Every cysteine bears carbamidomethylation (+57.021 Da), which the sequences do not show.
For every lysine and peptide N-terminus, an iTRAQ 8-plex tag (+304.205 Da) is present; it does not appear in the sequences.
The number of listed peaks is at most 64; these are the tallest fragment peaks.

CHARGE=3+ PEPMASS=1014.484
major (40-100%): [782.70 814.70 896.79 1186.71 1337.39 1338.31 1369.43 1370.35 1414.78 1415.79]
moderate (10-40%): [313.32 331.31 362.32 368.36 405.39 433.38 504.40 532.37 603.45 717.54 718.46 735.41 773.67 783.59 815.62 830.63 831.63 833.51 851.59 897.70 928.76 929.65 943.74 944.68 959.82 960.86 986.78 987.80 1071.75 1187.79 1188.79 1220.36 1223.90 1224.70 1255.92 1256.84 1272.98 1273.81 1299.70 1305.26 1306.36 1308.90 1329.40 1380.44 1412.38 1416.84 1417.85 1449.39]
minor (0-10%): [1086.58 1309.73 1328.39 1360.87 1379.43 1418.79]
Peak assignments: y2 (331.31) | y5 (735.41) | y5++ (368.36) | y13++ (814.70) | y15++ (928.76) | y21++ (1220.36) | y22++ (1255.92) | y23++ (1305.26) | b1 (362.32) | b2 (433.38) | b3 (532.37) | b4 (603.45) | b6 (717.54) | b7 (830.63) | b8 (943.74) | b9 (1071.75) | b10 (1186.71) | b11 (1299.70) | b12 (1414.78) | y2-H2O (313.32) | a2 (405.39) | a3 (504.40) | b6 isotope (718.46) | b7 isotope (831.63) | b8 isotope (944.68) | b10 isotope (1187.79) | b12 isotope (1415.79)
Leading candidate: GAVAGGLIQDLDNCSVM[Oxidation]AVDCEDRR (prob. 0.99)
Calculated mass: 3040.4319 Da | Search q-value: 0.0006 | Protein match: DCC-interacting protein 13-beta (Appl2, B4F779) | Protein positions: 315-339 | Observed mass: 3040.430 Da | Order taken from the database: N13-D20, C21-D23

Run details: Species sampled: Rattus rattus. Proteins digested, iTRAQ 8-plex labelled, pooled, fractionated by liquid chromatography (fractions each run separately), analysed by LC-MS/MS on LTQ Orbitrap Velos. Conditions of this sample: material: INS-1E insulinoma cells; strain: INS-1E. Protein cleavage by trypsin. Mass spectrometer: LTQ Orbitrap Velos. Fragmentation method: CID. Fragments were measured at unit resolution, so match them within 0.5 m/z.